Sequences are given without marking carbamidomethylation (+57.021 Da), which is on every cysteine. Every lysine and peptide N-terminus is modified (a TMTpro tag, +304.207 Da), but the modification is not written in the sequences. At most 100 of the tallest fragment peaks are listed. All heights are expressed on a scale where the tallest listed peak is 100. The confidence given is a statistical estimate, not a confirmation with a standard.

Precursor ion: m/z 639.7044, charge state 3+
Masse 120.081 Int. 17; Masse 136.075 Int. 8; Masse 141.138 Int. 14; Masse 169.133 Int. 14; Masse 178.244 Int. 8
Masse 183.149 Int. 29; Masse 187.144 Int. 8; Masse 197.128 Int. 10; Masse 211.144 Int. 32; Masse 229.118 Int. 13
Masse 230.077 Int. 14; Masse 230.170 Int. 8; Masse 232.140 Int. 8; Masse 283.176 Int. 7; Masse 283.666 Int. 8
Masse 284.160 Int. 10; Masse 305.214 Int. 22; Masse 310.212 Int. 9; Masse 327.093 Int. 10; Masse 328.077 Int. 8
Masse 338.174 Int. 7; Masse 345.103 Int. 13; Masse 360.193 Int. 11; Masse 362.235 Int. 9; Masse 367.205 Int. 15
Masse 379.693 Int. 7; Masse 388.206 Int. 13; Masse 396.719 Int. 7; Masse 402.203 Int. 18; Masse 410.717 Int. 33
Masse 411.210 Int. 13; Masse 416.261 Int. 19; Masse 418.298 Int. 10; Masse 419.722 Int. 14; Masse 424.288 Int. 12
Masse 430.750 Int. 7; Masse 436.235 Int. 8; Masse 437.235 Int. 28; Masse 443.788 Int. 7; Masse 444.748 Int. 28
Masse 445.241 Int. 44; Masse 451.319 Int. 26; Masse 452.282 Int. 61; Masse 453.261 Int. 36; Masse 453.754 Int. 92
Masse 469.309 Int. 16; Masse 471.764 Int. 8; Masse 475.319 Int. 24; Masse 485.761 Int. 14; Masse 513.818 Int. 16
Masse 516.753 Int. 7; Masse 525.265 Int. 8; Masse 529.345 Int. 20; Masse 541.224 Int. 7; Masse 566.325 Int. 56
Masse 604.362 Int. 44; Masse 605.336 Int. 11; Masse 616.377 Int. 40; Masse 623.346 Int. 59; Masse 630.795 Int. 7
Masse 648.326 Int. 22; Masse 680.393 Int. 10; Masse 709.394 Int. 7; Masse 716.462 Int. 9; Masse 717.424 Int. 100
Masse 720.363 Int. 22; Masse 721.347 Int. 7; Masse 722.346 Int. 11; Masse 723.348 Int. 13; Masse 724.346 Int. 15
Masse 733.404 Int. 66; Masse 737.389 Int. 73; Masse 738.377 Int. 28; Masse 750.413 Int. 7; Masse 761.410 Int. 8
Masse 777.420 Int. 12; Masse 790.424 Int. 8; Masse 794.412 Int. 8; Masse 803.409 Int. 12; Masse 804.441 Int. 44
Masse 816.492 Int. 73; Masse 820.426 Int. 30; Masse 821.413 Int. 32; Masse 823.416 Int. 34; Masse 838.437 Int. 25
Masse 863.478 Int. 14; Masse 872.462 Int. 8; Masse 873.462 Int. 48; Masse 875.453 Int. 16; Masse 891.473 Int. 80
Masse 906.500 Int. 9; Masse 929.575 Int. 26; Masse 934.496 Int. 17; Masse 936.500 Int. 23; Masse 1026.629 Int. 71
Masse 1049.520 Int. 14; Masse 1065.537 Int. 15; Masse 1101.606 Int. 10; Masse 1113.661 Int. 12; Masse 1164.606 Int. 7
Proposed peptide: GLEEASPLVTSIALGR [0.99]
Modified residues: only the fixed ones; Calculated monoisotopic mass: 1916.0903 Da; Mass error: +0.5 ppm; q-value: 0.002; Species: Homo sapiens
Assigned peaks: 232.140 = y2, 305.214 = cleaved tag, 310.212 = PLV internal, 362.235 = b1, 416.261 = y4, 475.319 = b2, 513.818 = y10++, 529.345 = y5, 604.362 = b3, 616.377 = y6, 717.424 = y7, 733.404 = b4, 804.441 = b5, 816.492 = y8, 863.478 = a6, 873.462 = b6-H2O, 891.473 = b6, 929.575 = y9, 1026.629 = y10, 1101.606 = b8, 1113.661 = y11

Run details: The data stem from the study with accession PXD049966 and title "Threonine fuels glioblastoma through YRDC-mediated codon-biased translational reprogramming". Sample: Homo sapiens. Conditions of this sample: strain: GSC456; material: glioblastoma stem cells; health: glioblastoma; fraction: 04. Cleaved with trypsin. Recorded with HCD fragmentation (instrument: Orbitrap Fusion Lumos).